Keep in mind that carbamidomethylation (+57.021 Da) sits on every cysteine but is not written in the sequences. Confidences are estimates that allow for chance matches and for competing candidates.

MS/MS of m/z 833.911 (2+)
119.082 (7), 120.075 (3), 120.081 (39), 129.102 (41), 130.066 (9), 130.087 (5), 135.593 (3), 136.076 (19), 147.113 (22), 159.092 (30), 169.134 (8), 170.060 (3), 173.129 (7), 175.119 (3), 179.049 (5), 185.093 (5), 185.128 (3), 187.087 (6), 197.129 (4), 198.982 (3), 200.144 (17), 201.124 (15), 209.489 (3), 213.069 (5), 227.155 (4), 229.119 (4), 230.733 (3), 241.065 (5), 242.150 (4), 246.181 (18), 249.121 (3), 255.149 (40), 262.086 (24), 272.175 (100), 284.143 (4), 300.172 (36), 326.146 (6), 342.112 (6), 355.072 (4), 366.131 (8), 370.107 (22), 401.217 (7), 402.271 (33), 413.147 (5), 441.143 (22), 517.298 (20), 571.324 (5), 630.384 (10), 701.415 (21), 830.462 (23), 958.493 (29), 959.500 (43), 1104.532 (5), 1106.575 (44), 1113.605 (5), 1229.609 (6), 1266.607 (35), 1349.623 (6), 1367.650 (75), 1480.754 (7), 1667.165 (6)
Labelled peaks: 272.175 [a_2] | 1367.650 [y_12] | 1106.575 [y_10] | 959.500 [y_9] | 129.102 [y_1-H2O] | 120.081 [Imm-F] | 300.172 [b_2] | 1266.607 [y_11] | 402.271 [y_4] | 159.092 [Imm-W] | 262.086 [int. TC] | 830.462 [y_8] | 147.113 [y_1] | 701.415 [y_7] | 517.298 [y_5] | 246.181 [y_2] | 201.124 [int. LD-CO] | 630.384 [y_6] | 401.217 [b_3] | 1480.754 [y_13] | 130.087 [y_1-NH3] | 229.119 [int. LD] | 185.128 [int. AL]
Peptide: WLTCFEEALDGVVK
Probability: 99%
Modifications: only the fixed ones
Molecular formula: C76H115N17O23S
Intensity explained: 68%
Species: Homo sapiens
Neutral mass: 1665.807 Da
Order not shown by the fragments: G11-V12

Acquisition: Taxonomy: Homo sapiens. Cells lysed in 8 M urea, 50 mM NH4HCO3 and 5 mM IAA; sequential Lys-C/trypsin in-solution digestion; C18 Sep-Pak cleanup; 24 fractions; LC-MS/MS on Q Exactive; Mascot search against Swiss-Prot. Sample details: run type: fraction series; strain: Hep3B; material: cells; health: hepatocellular carcinoma; method: Q Exactive, data-dependent LC-MS/MS; fraction: fraction 13. The data were collected using HCD fragmentation.